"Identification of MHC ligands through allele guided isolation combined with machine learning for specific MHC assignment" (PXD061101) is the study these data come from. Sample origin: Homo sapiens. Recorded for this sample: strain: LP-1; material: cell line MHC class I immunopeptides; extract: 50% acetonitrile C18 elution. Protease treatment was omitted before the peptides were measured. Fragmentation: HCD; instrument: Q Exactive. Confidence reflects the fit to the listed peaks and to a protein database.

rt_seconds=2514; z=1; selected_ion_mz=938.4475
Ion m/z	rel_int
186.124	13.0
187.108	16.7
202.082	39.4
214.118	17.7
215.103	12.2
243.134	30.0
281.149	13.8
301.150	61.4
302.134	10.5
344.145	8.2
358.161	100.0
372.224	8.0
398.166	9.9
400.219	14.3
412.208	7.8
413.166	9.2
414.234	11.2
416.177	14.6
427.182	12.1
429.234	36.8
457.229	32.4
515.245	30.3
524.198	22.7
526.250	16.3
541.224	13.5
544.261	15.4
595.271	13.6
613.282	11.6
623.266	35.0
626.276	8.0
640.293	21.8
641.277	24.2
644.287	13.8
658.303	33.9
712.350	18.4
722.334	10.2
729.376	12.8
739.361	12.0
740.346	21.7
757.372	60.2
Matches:
1. LEDVSNVY, confident
Modifications: none | Elemental formula: C41H63N9O16 | Precursor error: +1.0 ppm | Cleavages seen: 6 of 7 | Protein: Integrator complex subunit 10 (INTS10, Q9NVR2) | Residues: 348-355 | Organism: Homo sapiens | Precursor neutral mass: 937.440 Da | Stretches of unproven order: L1-E2
Fragment annotation: int NV-CO 186.124, int VS 187.108, int SN 202.082, int NV 214.118, int DV 215.103, b2 243.134, y2 281.149, int VSN 301.150, int DVS 302.134, int EDV 344.145, b3 358.161, int VSNV 400.219, int DVSN 416.177, a4 429.234, b4 457.229, b5-H2O 526.250, b5 544.261, b6-H2O 640.293, b6-NH3 641.277, b6 658.303, a7 729.376, b7-H2O 739.361, b7-NH3 740.346, b7 757.372